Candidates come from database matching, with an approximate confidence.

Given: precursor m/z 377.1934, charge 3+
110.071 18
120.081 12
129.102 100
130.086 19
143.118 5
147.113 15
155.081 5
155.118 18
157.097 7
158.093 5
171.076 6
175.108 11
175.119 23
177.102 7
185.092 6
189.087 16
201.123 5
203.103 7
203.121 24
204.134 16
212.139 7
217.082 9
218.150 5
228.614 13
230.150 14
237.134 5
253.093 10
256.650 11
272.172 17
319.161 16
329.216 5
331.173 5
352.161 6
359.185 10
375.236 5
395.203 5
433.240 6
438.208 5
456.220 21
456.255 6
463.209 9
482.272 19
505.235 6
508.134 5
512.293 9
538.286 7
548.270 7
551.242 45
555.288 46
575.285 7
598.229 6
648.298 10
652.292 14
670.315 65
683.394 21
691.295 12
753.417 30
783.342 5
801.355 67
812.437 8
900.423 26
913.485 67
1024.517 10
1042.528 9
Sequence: TKVMDVHDGK
ID confidence: 0.99
Precursor error: -1.2 ppm
Intensity explained: 47%
Bonds covered: 8 of 9
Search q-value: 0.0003
Precursor neutral mass: 1128.558 Da
Residues the ladder does not order: T1-K2
Marked peaks: 129.102 y1-H2O, 801.355 y7, 670.315 y6, 555.288 y5, 900.423 y8, 456.220 y4, 130.086 y1-NH3, 110.071 imm H, 319.161 y3, 204.134 y2, 147.113 y1, 230.150 b2, 228.614 y4++, 575.285 b5, 212.139 b2-H2O, 352.161 int. DVH, 438.208 y4-H2O, 329.216 b3, 783.342 y7-H2O

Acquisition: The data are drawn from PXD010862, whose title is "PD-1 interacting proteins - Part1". Sample species: Mus musculus. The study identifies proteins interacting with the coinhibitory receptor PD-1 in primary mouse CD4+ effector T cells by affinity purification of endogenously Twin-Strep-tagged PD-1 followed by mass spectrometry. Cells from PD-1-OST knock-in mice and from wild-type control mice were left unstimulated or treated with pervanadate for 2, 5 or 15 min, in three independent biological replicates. Conditions of this sample: material: CD4+ effector T cells; extract: Strep-Tactin affinity purification of PD-1 complexes. The protease used was trypsin. The measurements were made on Orbitrap Fusion Lumos. Fragments with a clear isotope pattern were recalculated as singly charged ions.